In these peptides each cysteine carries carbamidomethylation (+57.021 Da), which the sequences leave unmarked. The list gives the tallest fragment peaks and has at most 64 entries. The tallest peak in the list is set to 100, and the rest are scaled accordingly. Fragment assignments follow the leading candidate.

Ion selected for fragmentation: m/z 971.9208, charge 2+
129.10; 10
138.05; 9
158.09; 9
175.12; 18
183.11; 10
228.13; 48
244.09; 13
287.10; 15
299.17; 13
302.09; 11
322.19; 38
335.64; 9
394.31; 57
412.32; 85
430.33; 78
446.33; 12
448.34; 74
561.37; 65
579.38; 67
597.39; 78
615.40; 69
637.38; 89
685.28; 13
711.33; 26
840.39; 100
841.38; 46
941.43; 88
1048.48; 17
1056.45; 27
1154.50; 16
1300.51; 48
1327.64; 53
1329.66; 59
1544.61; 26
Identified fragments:
158.09 → y1-NH3
175.12 → y1
228.13 → b2
299.17 → b3
322.19 → y2
840.39 → y6
941.43 → y7
1056.45 → y8
1300.51 → y10
Sequences that fit:
#1 INATNEDEDTPEYEFR - 99%
Mods: none | Elemental formula: C82H119N21O34 | Mass error: +2.2 ppm | Bond coverage: 8 of 15 | From protein: Cold shock domain-containing protein E1 (414014, A0A7M7IID1) | Position in protein: 718-733 | Order not shown by the fragments: I1-N2, T4-E6, D7-E8, P11-E14

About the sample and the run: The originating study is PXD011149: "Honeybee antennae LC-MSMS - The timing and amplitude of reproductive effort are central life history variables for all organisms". Taxon: Apis mellifera. Protease: trypsin. Note that the instrument was Q Exactive.